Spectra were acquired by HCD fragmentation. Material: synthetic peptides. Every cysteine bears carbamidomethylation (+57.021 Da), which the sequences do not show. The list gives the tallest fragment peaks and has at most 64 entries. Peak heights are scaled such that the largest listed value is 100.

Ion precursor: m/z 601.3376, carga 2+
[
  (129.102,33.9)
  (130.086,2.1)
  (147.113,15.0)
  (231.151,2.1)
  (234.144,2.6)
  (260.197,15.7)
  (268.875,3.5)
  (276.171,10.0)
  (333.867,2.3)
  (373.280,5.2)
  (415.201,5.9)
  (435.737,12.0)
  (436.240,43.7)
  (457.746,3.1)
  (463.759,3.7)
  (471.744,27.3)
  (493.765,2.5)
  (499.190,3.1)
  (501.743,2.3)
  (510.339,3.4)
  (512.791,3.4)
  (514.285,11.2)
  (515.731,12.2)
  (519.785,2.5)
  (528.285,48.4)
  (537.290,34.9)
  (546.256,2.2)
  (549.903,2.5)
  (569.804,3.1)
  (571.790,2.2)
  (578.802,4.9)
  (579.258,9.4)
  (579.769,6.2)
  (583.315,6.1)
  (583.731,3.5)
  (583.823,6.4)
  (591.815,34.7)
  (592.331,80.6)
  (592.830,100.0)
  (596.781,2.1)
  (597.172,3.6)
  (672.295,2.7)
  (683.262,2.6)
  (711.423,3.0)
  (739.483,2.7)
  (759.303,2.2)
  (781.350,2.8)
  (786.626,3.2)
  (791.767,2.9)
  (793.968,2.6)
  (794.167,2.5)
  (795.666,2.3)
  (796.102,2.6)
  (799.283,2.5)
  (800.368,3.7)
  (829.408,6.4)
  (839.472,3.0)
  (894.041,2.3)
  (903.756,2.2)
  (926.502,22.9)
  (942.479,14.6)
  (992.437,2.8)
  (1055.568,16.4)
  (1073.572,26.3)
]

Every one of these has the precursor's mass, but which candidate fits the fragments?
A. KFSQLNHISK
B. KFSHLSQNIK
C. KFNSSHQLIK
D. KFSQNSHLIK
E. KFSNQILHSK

Candidate D, KFSQNSHLIK. Looking at matched b and y ions, we get 11 for A, 12 for B, 14 for C, 16 for D and 10 for E.

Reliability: almost certain, 99%
Interpreted peaks:
ion	m/z
y1+	147.11
y2+	260.20
y3+	373.28
y4+	510.34
y6+	711.42
y7+	839.47
y8+	926.50
y8++	463.76
y9+	1073.57
y9++	537.29
b2+	276.17
b7++	415.20
b8+	942.48
b8++	471.74
b9+	1055.57
b9++	528.29
y1-H2O+	129.10
y1-NH3+	130.09
p-H2O++	592.33
p-NH3++	592.83